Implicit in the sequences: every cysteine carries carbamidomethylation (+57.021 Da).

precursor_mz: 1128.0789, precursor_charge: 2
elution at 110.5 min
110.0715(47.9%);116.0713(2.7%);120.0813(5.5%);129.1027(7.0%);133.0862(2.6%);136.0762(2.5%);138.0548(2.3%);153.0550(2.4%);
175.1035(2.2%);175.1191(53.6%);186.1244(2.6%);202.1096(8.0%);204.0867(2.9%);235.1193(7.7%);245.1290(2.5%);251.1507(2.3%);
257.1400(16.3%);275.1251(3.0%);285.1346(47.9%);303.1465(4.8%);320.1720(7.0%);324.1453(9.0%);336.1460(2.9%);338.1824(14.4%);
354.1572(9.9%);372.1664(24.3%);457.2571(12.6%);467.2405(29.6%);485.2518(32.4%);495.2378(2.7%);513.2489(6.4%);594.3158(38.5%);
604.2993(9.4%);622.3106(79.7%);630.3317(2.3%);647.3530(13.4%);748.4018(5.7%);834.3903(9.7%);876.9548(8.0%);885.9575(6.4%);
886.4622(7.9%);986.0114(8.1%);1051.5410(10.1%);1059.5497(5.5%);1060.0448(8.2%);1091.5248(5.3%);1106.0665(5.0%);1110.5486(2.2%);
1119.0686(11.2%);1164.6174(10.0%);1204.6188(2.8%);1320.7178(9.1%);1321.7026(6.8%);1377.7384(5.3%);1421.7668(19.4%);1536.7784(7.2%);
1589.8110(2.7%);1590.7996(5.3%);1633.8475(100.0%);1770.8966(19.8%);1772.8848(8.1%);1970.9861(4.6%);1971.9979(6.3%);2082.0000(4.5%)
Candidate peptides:
#1 HFSIHPDTGVITTTTPFLDR (99%)
Modified residues: none | Formula: C102H155N27O31 | Theoretical neutral mass: 2254.1382 Da | Error: +2.2 ppm | Cleavages seen: 13 of 19 | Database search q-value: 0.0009
Fragment assignments:
110.0715 immonium H
120.0813 immonium F
175.1191 y1
235.1193 internal HP
245.1290 internal PF
251.1507 internal IH
257.1400 a2
285.1346 b2
320.1720 internal SIH-H2O
338.1824 internal SIH
354.1572 b3-H2O
372.1664 b3
457.2571 a4
467.2405 b4-H2O
485.2518 b4
594.3158 a5
604.2993 b5-H2O
622.3106 b5
630.3317 y5-NH3
647.3530 y5
748.4018 y6
834.3903 b7
876.9548 y16-H2O^2
885.9575 y16^2
886.4622 y16^2+i
986.0114 y18^2
1051.5410 y9
1059.5497 y19^2
1060.0448 y19^2+i
1091.5248 b10
1119.0686 parent-H2O^2
1164.6174 y10
1204.6188 b11
1320.7178 y12
1421.7668 y13
1536.7784 y14
1590.7996 b15-H2O
1633.8475 y15
1770.8966 y16

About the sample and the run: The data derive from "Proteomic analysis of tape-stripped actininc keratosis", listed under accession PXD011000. Taxon: Homo sapiens. Sample details: material: skin stratum corneum (tape strip); clinical group: normal skin. The protease here was trypsin. Which instrument and fragmentation? Q Exactive and HCD.